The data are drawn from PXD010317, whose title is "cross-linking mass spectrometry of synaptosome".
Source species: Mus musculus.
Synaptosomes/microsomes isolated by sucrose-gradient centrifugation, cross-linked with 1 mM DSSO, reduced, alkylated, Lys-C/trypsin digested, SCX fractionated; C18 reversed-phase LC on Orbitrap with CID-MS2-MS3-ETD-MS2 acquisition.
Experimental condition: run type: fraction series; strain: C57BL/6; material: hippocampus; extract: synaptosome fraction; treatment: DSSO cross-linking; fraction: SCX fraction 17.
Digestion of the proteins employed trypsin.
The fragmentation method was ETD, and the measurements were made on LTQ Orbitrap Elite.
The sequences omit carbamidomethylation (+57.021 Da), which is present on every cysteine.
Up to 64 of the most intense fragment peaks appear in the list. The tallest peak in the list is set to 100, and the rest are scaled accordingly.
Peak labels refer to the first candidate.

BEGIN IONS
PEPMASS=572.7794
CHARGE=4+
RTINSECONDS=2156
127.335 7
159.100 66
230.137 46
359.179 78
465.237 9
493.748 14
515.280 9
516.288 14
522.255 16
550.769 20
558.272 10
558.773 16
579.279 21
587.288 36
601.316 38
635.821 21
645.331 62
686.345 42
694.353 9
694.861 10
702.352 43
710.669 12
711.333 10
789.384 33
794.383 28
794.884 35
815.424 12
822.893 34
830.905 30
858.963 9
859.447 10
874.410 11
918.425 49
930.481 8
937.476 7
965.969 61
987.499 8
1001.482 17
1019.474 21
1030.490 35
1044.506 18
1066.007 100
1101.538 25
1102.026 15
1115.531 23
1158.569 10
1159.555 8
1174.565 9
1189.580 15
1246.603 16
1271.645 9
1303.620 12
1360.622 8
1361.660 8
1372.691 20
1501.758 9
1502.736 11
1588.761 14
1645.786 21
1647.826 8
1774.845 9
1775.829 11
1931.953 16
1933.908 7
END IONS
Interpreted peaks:
- 159.10: z1
- 230.14: z2
- 359.18: z3
- 465.24: z10 2+
- 493.75: z11 2+
- 515.28: z4
- 516.29: z4+H
- 522.26: z12 2+
- 550.77: z13 2+
- 579.28: z14 2+
- 635.82: z15 2+
- 645.33: c6
- 686.35: z16 2+
- 702.35: c7
- 710.67: z23 3+
- 789.38: c8
- 794.38: z18 2+
- 794.88: z18 2+ iso1
- 815.42: z8
- 822.89: z19 2+
- 918.43: c9
- 965.97: c22 2+
- 987.50: z11+H
- 1019.47: c10
- 1030.49: c23 2+
- 1066.01: c24 2+
- 1101.54: z13+H
- 1189.58: c12
- 1246.60: c13
- 1271.65: z15+H
- 1303.62: c14
- 1372.69: z16+H
- 1588.76: z18+H
- 1645.79: z19+H
- 1774.85: c21
Proposed sequence: AAEEARGSETLGGGGGGAAGTREAR
Assignment confidence: 0.99
Mods: none | Bond coverage: 16 of 24 | From protein: Sodium- and chloride-dependent GABA transporter 3 (Slc6a11, P31650) | Location: 14-38 | Measured neutral mass: 2287.088 Da | Residues the ladder does not order: E3-R6, A18-T21